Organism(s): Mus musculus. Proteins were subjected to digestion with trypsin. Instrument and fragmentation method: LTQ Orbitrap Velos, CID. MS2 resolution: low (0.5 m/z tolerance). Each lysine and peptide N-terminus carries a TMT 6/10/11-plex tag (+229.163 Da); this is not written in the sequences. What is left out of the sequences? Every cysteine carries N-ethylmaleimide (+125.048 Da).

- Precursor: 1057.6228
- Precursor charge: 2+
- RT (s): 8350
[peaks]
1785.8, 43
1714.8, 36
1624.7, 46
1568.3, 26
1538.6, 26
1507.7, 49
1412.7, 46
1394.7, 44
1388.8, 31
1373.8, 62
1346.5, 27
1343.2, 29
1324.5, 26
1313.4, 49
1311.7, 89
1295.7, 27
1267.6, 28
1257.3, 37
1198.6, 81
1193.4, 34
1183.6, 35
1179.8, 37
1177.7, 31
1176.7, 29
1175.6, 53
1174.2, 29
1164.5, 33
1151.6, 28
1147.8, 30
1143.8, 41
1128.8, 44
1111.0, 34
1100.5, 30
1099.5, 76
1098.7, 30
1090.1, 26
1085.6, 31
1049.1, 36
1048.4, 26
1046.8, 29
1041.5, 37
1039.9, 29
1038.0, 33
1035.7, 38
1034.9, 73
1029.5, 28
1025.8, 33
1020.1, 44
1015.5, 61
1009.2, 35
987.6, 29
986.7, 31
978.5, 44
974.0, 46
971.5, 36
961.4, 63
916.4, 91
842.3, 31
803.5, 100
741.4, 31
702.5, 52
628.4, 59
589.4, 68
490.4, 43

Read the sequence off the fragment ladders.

Neutral precursor mass: 2113.231 Da, from m/z 1057.6228 at charge 2+.

y series read C-terminus first; origin at water plus a proton (19.018):
y2 490.4: +471.4 = a gap consistent with K(+229.16) + N
y3 589.4: +99.0 = V
y4 702.5: +113.1 = L/I
y5 803.5: +101.0 = T
y6 916.4: +112.9 = L/I
y7 1015.5: +99.1 = V
y8 1143.8: +128.3 = Q
y10 1373.8: +230.0 = a gap consistent with D + D, or E + T, or M + V
y12 1714.8: +341.0 = a gap consistent with C(+125.05) + L/I
y13 1785.8: +71.0 = A
From the final y ion to the full peptide (MH+): 328.4 = V with the terminal +229.16

With a proton (1.007) as the starting point, the b ladder from the N-terminus reads:
b? 628.4: +627.4 = a gap that this step does not resolve
b? 741.4: +113.0 = L/I
b? 842.3: +100.9 = T
b? 971.5: +129.2 = E
b? 1099.5: +128.0 = Q
b? 1198.6: +99.1 = V
b? 1311.7: +113.1 = L/I
b? 1412.7: +101.0 = T
b? 1624.7: +212.0 = a gap consistent with D + P, or L/I + V
From the end of the b ladder to the whole peptide (MH+, less water): 471.5 = a gap consistent with K(+229.16) + N

Joining the ladders at b 628.4 and y 1714.8: 228.0 = C(+125.05)

Result: VACLTEQVLTLV[gap 471.4], incomplete where a mass is shown. Mass does not tell L from I, so L stands for either.

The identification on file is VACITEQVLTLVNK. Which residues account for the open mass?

- NK[TMT6plex]: calculated 471.301, observed 471.4
Its calculated mass is 2113.222 Da, and the precursor gives 2113.231.

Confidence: 99%
Fragment matches: {"490.4": "y2", "589.4": "y3", "628.4": "b3", "702.5": "y4", "741.4": "b4", "803.5": "y5", "842.3": "b5", "916.4": "y6", "971.5": "b6", "1015.5": "y7", "1048.4": "parent-H2O++", "1099.5": "b7", "1100.5": "b7 isotope", "1143.8": "y8", "1198.6": "b8", "1311.7": "b9", "1373.8": "y10", "1412.7": "b10", "1624.7": "b12", "1714.8": "y12", "1785.8": "y13"}